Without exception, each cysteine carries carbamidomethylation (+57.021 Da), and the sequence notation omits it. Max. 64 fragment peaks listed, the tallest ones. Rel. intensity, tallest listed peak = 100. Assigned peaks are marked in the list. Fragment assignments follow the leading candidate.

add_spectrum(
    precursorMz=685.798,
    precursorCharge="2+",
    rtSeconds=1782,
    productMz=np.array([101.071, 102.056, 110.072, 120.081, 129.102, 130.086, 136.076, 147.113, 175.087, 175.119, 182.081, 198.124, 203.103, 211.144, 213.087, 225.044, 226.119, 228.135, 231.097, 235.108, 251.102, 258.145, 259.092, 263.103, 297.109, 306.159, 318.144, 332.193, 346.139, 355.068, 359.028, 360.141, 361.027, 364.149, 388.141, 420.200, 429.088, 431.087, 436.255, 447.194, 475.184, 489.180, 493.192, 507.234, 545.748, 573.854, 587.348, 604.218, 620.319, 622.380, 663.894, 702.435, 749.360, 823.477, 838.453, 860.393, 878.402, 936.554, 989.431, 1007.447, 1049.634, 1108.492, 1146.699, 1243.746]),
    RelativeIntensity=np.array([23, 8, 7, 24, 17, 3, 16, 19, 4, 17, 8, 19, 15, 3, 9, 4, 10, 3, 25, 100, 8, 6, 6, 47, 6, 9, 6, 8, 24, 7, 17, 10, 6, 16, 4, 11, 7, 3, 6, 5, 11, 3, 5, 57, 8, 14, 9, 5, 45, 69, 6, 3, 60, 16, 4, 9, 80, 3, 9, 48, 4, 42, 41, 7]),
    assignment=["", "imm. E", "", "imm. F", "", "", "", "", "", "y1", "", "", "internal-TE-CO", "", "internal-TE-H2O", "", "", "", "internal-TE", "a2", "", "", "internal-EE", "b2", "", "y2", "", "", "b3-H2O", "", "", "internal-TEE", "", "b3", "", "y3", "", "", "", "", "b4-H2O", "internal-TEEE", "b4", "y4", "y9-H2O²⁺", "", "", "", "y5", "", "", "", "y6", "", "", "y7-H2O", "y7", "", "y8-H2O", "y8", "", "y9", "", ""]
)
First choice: DFTEEEISNMR, near certain, 99%
Elemental formula: C56H87N15O23S | Matched intensity: 63% | Cleavages seen: 9 of 10 | From protein: Ras GTPase-activating-like protein IQGAP2 (IQGAP2, Q13576) | Protein's organism: Homo sapiens | Stretches of unproven order: D1-F2

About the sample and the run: Species of origin: Homo sapiens. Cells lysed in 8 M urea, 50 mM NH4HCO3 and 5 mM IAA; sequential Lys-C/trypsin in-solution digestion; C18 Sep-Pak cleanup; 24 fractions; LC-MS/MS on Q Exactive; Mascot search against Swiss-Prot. Fragmentation mode: HCD.